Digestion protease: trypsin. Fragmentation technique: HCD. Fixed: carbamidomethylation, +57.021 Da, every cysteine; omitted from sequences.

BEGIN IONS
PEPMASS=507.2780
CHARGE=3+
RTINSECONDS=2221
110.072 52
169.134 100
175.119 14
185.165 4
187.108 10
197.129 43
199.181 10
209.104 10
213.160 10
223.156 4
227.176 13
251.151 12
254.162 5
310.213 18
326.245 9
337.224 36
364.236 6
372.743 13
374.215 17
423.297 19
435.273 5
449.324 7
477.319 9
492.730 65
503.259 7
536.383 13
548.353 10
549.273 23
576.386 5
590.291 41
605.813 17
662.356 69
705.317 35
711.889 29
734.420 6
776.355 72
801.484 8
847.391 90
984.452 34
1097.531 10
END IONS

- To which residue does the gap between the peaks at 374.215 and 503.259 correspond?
  Between the peaks lies a gap of 129.044, matching glutamate (E), for which the residue mass is 129.043.

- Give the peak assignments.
  175.119	y1 +R
374.215	y3 +AQ
503.259	y4 +E
590.291	y5 +S
705.317	y6 +D
776.355	y7 +A
847.391	y8 +A
984.452	y9 +H
492.730	y9(2+)
1097.531	y10 +L
549.273	y10(2+)
605.813	y11(2+) +L
662.356	y12(2+) +L
711.889	y13(2+) +V
197.129	b2 +PV
310.213	b3 +L
423.297	b4 +L
536.383	b5 +L
337.224	b6(2+) +H
372.743	b7(2+) +A
169.134	a2
185.165	internal VL-CO
199.181	internal LL-CO
209.104	internal HA
213.160	internal VL
223.156	internal LH-CO
227.176	internal LL
251.151	internal LH
326.245	internal VLL
364.236	internal LLH
435.273	internal LLHA
477.319	internal LLLH
110.072	imm(H)

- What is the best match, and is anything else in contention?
  PVLLLHAADSEAQR
Estimated confidence: near certain, 99%

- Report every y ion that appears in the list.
  y1, y3, y4, y5, y6, y7, y8, y9, y10, y11, y12 and y13.

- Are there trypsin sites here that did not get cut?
  The peptide contains none.